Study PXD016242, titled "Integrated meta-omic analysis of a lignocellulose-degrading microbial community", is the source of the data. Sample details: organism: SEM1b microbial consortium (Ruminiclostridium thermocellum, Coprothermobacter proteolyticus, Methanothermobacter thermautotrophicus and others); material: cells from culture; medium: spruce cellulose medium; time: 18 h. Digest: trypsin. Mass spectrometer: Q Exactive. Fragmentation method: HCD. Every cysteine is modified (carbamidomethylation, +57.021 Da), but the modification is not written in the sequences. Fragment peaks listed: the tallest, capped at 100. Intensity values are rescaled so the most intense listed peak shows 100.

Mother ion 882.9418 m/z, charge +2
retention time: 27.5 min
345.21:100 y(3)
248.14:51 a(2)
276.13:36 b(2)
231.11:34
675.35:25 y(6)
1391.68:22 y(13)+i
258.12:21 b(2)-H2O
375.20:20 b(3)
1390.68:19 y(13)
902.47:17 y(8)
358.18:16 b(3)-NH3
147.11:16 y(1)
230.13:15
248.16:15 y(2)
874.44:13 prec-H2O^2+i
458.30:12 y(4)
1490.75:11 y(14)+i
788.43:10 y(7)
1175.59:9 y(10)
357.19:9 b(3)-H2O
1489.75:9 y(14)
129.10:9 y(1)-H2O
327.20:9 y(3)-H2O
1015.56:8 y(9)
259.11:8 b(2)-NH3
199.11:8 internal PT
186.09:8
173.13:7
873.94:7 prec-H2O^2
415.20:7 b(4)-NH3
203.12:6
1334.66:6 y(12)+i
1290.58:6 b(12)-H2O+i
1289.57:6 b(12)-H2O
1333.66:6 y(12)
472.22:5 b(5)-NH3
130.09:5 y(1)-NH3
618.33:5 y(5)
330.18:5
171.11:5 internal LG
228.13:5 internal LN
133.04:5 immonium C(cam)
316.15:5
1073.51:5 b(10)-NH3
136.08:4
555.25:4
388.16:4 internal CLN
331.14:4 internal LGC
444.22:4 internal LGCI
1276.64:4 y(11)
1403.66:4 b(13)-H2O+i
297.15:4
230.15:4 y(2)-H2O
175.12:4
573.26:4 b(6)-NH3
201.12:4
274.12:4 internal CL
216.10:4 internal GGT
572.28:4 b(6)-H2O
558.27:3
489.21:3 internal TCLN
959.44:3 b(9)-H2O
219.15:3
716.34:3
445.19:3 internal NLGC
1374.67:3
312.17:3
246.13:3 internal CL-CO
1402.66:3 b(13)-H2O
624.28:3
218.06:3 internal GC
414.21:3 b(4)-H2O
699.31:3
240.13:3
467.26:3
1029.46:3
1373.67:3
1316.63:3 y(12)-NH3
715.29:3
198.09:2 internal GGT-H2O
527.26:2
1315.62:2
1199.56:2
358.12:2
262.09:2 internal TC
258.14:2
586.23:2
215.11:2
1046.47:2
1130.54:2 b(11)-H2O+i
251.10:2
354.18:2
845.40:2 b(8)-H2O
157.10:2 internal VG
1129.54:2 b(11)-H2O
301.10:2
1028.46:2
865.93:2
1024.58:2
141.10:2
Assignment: QFVGGTCLNLGCIPTK, 99%
Precursor error: -0.5 ppm | Cleavages seen: 14 of 15 | Protein's organism: Coprothermobacter proteolyticus | Residues the ladder does not order: Q1-F2